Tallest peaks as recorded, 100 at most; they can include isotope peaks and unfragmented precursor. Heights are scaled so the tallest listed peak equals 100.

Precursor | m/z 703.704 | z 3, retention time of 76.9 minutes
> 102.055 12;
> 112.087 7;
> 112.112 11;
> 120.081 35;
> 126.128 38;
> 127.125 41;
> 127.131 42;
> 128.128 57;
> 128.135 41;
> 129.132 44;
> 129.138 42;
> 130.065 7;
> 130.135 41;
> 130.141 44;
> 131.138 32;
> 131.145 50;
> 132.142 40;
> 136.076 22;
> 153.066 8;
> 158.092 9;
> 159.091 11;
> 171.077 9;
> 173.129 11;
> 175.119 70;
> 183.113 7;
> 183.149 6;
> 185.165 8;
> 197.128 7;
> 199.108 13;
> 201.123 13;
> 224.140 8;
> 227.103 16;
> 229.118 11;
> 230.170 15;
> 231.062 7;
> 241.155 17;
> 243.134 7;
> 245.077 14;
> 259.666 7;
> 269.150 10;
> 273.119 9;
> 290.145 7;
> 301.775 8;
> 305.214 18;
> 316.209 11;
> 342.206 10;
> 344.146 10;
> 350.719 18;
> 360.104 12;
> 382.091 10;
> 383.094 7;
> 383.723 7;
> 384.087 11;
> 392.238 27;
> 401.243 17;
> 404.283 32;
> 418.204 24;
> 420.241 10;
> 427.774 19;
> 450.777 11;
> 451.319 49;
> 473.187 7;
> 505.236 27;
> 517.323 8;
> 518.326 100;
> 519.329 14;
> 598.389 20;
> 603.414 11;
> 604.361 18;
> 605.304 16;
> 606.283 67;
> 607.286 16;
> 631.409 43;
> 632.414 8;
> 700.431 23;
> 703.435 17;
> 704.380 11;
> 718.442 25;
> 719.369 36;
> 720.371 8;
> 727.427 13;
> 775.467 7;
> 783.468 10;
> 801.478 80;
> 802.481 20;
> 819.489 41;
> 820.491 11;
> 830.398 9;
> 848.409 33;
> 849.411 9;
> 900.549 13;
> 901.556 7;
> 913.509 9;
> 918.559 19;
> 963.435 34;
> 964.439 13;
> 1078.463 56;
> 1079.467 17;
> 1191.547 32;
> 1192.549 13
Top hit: (+304.21)-VNLSTVLDDEITSGADR (confidence 99%)
Formula: C82[13C]7H150N22[15N]2O34; Backbone bonds with an ion: 15 of 16; Order not shown by the fragments: G14-A15
Peaks accounted for: 102.055 (immonium E) | 112.087 (immonium R-NH3) | 126.128 (reporter ion) | 127.125 (reporter ion) | 127.131 (reporter ion) | 128.128 (reporter ion) | 128.135 (reporter ion) | 129.132 (reporter ion) | 129.138 (reporter ion) | 130.135 (reporter ion) | 130.141 (reporter ion) | 131.138 (reporter ion) | 131.145 (reporter ion) | 132.142 (reporter ion) | 158.092 (y(1)-NH3) | 173.129 (LS-CO internal) | 175.119 (y(1)) | 183.113 (LS-H2O internal) | 201.123 (LS internal) | 229.118 (LD internal) | 231.062 (DD internal) | 243.134 (EI internal) | 245.077 (DE internal) | 273.119 (y(2)-NH3) | 290.145 (y(2)) | 305.214 (cleaved tag) | 344.146 (LDD internal) | 360.104 (DDE internal) | 404.283 (b(1)) | 418.204 (y(4)) | 473.187 (LDDE internal) | 505.236 (y(5)) | 518.326 (b(2)) | 519.329 (b(2)+i) | 603.414 (a(3)) | 606.283 (y(6)) | 607.286 (y(6)+i) | 631.409 (b(3)) | 632.414 (b(3)+i) | 700.431 (b(4)-H2O) | 718.442 (b(4)) | 719.369 (y(7)) | 720.371 (y(7)+i) | 801.478 (b(5)-H2O) | 802.481 (b(5)-H2O+i) | 819.489 (b(5)) | 820.491 (b(5)+i) | 830.398 (y(8)-H2O) | 848.409 (y(8)) | 849.411 (y(8)+i) | 900.549 (b(6)-H2O) | 901.556 (b(6)-H2O+i) | 918.559 (b(6)) | 963.435 (y(9)) | 964.439 (y(9)+i) | 1078.463 (y(10)) | 1079.467 (y(10)+i) | 1191.547 (y(11)) | 1192.549 (y(11)+i)

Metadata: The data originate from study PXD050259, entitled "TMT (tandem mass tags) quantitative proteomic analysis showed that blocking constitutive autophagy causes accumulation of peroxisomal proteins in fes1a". The sample material stems from Arabidopsis thaliana. Recorded for this sample: material: seedlings; medium: MS solid medium. Protease used: trypsin. Precursors were fragmented using HCD; instrument: Q Exactive HF.